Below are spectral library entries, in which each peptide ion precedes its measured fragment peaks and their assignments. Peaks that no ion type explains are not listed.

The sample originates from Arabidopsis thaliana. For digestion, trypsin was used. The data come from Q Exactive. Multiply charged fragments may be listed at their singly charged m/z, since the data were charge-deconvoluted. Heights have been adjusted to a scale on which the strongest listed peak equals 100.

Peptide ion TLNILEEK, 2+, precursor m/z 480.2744
129.102 / 18 [y_1-H2O]
130.086 / 8 [y_1-NH3]
147.112 / 17 [y_1]
187.144 / 100 [a_2]
197.129 / 3 [b_2-H2O]
200.139 / 6 [internal LN-CO]
215.139 / 18 [b_2]
228.134 / 12 [internal LN]
243.133 / 4 [internal LE]
258.143 / 2 [y_2-H2O]
276.155 / 7 [y_2]
341.217 / 11 [internal LNI]
372.175 / 2 [internal LEE]
387.187 / 13 [y_3-H2O]
405.197 / 10 [y_3]
518.281 / 28 [y_4]
728.383 / 6 [y_6-NH3]
745.407 / 67 [y_6]
Confidence in the match: very high, 99%